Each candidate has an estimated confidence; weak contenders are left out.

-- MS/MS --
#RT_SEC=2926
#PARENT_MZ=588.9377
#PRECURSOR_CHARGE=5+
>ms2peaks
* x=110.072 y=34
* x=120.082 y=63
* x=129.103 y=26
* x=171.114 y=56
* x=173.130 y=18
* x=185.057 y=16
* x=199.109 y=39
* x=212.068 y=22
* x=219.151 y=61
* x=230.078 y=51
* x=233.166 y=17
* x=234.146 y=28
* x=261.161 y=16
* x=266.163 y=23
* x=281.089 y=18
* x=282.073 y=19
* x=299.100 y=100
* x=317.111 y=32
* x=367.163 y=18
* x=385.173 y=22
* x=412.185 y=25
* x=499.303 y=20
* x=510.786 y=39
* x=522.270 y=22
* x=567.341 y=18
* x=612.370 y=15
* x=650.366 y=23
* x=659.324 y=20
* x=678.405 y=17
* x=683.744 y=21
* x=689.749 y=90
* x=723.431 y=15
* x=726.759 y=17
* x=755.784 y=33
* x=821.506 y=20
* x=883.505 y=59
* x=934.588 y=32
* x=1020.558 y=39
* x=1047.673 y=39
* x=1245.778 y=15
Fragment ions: 234.146 [y2 +SK]; 499.303 [y4 +HK]; 883.505 [y8]; 1020.558 [y9 +H]; 510.786 [y9++]; 689.749 [y19+++]; 723.431 [y20+++ +T]; 755.784 [y21+++ +P]; 230.078 [b2 +DN]; 317.111 [b3 +S]; 129.103 [y1-H2O]; 212.068 [b2-H2O]; 299.100 [b3-H2O]; 412.185 [b4-H2O]; 171.114 [internal PT-CO]; 199.109 [internal PT]; 233.166 [internal LF-CO]; 261.161 [internal LF]; 266.163 [internal HK]; 110.072 [immonium H]; 120.082 [immonium F]
Rank 1: DNSLFVPTPVQRGALVLIHGEVVHKSK
Certainty: 0.90
Calculated monoisotopic mass: 2939.6345 Da
Error: +6.0 ppm
Bond coverage: 9 of 26
Neutral mass: 2939.652 Da
Stretches of unproven order: D1-N2, L4-V6, P9-I18, G20-V23, H24-K25, S26-K27

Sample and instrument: organism=Homo sapiens. Digestion enzyme: trypsin. MS2 fragmentation method: HCD.